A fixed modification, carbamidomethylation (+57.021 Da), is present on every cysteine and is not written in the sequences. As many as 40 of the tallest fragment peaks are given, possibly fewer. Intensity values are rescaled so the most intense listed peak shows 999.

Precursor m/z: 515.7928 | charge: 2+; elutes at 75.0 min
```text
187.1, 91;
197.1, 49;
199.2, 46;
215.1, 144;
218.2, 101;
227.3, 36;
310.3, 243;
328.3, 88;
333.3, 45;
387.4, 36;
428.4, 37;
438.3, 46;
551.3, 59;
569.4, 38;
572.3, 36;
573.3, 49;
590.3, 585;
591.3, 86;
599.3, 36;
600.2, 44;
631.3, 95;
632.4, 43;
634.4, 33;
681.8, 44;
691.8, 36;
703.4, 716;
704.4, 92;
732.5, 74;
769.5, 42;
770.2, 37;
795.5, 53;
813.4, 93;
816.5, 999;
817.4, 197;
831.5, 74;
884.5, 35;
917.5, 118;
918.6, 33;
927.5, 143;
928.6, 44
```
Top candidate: LTLLQEDAK
Probability: 0.99
Competing matches: none found
PTMs: none | Molecular formula: C45H79N11O16 | Monoisotopic mass: 1029.5706 Da | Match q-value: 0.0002 | Observed mass: 1029.571 Da
Annotated peaks: 816.5 is y7, 703.4 is y6, 590.3 is y5, 310.3 is b3-H2O, 817.4 is y7 M+1, 215.1 is b2, 917.5 is y8, 218.2 is y2, 813.4 is b7, 704.4 is y6 M+1, 187.1 is a2, 328.3 is b3, 591.3 is y5 M+1, 551.3 is b5-H2O, 795.5 is b7-H2O, 197.1 is b2-H2O, 573.3 is y5-NH3, 333.3 is y3, 569.4 is b5, 572.3 is y5-H2O, 884.5 is b8, 918.6 is y8 M+1

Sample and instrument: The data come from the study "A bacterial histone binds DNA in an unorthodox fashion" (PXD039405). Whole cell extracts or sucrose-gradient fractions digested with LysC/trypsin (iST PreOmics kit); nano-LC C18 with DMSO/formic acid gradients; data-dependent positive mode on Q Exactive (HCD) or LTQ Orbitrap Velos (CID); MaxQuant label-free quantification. Sample conditions: organism: Bdellovibrio bacteriovorus; material: cells; extract: sucrose gradient top fraction (soluble cytosolic proteins); method: LTQ Orbitrap Velos, CID, 120 min stepped gradient. Digestion of the proteins employed trypsin. Which fragmentation method? CID. Expect fragment mass errors of up to 0.5 m/z.